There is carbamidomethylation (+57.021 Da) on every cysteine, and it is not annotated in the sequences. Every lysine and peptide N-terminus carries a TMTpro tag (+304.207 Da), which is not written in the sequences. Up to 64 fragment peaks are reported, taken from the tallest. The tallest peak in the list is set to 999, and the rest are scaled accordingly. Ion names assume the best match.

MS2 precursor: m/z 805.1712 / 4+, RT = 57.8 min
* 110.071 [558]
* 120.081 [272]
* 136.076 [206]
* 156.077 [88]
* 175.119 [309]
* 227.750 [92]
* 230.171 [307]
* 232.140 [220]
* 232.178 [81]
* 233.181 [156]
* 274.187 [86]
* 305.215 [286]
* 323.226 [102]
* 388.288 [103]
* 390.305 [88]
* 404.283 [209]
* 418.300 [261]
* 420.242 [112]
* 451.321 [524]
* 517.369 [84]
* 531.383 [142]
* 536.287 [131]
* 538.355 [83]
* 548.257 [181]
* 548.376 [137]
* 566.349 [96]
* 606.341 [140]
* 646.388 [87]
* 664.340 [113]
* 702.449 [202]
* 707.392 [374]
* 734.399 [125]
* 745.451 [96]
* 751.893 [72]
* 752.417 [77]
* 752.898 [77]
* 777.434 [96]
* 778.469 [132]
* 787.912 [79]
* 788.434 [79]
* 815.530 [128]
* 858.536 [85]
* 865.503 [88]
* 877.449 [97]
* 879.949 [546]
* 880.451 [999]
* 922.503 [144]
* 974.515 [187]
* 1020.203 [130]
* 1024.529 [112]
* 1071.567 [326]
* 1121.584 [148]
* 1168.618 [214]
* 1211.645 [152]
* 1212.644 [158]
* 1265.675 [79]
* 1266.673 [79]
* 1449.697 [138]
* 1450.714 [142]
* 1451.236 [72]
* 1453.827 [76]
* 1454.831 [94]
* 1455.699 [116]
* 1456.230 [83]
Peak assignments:
175.119 → y1 +R
877.449 → y8
974.515 → y9 +P
1071.567 → y10 +P
536.287 → y10++
1168.618 → y11 +P
1265.675 → y12 +P
418.300 → b1 +L
922.503 → b7
1211.645 → b10 +FAA
751.893 → b13++ +PGH
879.949 → b17++
1456.230 → b29-H2O++
390.305 → a1
110.071 → immonium H
120.081 → immonium F
305.215 → cleaved tag
880.451 → b17++ isotope
1212.644 → b10 isotope
1266.673 → y12 isotope
Proposed peptides:
#1 LTMSAGGFAAPGHAAGGPPPPPPPLGPHSNR - highly likely, 90%
Modified residues: only the fixed ones
Mass error: -0.6 ppm
Matched intensity: 46%
Observed mass: 3216.656 Da

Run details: Species: Homo sapiens. Sample details: material: cells. Protease: trypsin. Fragmented using HCD.